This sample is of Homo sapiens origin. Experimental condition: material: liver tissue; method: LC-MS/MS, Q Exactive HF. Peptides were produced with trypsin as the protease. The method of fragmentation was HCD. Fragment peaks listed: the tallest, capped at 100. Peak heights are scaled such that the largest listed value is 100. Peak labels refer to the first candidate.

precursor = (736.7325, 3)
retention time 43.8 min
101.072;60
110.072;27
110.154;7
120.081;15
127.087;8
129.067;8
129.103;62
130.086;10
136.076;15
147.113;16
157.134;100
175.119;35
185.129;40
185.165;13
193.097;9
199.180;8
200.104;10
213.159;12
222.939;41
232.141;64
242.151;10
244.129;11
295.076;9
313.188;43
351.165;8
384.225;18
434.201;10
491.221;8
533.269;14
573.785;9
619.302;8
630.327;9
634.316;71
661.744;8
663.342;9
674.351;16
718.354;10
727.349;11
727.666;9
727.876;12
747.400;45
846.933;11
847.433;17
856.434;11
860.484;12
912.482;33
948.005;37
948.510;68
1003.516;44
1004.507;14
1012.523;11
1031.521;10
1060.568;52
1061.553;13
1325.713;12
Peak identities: imm. Q at 101.072, imm. H at 110.072, a2 at 157.134, y1 at 175.119, b2 at 185.129, int QA at 200.104, y2 at 232.141, int LQ at 242.151, b3 at 313.188, b4 at 384.225, y4 at 434.201, y5 at 533.269, y6 at 634.316, b12^2+ at 674.351, y7 at 747.400, y15-18^2+ at 846.933, y15-17^2+ at 847.433, y8 at 860.484, y16^2+ at 912.482, y17^2+ at 948.005, y17^2+ 13C at 948.510, y18-17^2+ at 1003.516, y10 at 1060.568, y12 at 1325.713
Hits:
  ALQALQQEHKAEIITVSDGR picked at isotope +1, 0.90
Modifications: none; Chemical formula: C94H159N29O32; Share of listed intensity explained: 68%; Source protein: Vacuolar protein-sorting-associated protein 25 (VPS25, Q9BRG1); Protein positions: 152-171; Observed mass: 2207.176 Da (M+1 peak)